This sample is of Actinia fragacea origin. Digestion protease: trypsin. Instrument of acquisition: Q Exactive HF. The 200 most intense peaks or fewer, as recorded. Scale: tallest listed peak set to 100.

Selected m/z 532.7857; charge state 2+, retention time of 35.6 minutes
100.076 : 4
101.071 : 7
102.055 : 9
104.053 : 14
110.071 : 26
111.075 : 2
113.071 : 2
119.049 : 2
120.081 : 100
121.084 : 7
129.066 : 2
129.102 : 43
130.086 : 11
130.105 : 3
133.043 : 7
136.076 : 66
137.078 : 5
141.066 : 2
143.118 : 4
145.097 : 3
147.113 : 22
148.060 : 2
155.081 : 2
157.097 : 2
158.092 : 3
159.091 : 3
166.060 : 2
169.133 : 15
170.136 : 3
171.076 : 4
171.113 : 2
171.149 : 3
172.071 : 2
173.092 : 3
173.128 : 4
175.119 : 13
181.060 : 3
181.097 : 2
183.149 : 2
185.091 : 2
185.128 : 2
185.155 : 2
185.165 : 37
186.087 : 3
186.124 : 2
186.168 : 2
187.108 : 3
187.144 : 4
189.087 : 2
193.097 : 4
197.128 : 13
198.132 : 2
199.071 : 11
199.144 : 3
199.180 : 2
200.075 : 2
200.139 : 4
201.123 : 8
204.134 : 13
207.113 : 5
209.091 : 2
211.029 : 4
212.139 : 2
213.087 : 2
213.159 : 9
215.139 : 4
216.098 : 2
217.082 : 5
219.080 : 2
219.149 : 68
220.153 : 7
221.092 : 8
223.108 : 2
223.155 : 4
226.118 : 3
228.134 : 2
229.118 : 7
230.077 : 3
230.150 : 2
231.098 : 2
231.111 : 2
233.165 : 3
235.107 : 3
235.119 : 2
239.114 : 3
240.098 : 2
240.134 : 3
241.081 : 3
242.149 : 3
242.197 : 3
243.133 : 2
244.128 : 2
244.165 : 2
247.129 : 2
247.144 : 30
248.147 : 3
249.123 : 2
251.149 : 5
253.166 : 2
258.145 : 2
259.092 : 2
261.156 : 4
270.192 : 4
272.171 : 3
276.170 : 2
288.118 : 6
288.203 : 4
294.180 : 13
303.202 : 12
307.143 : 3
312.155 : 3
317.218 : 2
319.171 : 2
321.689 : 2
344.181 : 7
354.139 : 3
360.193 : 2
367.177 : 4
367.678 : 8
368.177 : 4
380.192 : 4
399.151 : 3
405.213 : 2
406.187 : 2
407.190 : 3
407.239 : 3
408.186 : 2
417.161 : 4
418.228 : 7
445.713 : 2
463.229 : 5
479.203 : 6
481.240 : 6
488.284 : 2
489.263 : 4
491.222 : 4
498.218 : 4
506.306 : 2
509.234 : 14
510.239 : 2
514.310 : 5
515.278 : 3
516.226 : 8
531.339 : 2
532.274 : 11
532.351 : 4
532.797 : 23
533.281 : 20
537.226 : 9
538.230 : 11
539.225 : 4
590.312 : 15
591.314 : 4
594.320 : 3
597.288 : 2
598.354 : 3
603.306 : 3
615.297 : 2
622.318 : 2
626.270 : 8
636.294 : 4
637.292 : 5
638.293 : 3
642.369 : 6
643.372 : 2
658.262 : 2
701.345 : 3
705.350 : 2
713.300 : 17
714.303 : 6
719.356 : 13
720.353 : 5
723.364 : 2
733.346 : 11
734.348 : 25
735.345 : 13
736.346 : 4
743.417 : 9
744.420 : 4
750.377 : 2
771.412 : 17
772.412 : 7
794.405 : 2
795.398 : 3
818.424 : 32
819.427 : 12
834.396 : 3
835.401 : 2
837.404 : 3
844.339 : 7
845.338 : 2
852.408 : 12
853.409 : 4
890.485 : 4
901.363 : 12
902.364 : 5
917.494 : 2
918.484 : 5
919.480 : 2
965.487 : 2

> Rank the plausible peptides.
- FVVETADVGK (confident, 99%)

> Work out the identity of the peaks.
147.113 -> y1, 204.134 -> y2, 303.202 -> y3, 418.228 -> y4, 489.263 -> y5, 590.312 -> y6, 719.356 -> y7, 818.424 -> y8, 917.494 -> y9, 247.144 -> b2, 129.102 -> y1-H2O, 130.086 -> y1-NH3, 186.124 -> y2-H2O, 187.108 -> y2-NH3, 701.345 -> y7-H2O, 219.149 -> a2, 288.118 -> int(TAD), 417.161 -> int(ETAD), 102.055 -> immonium E, 120.081 -> immonium F, 121.084 -> immonium F 13C, 130.105 -> y1-H2O 13C, 220.153 -> a2 13C, 248.147 -> b2 13C, 591.314 -> y6 13C, 720.353 -> y7 13C, 819.427 -> y8 13C
Probably mixed in: ATTKPVYSFDNLNK, charge 3, m/z 533.28; its peaks: 173.092 -> b2, 261.156 -> y2, 488.284 -> y4, 598.354 -> b6, 603.306 -> y5, 750.377 -> y6, 837.404 -> y7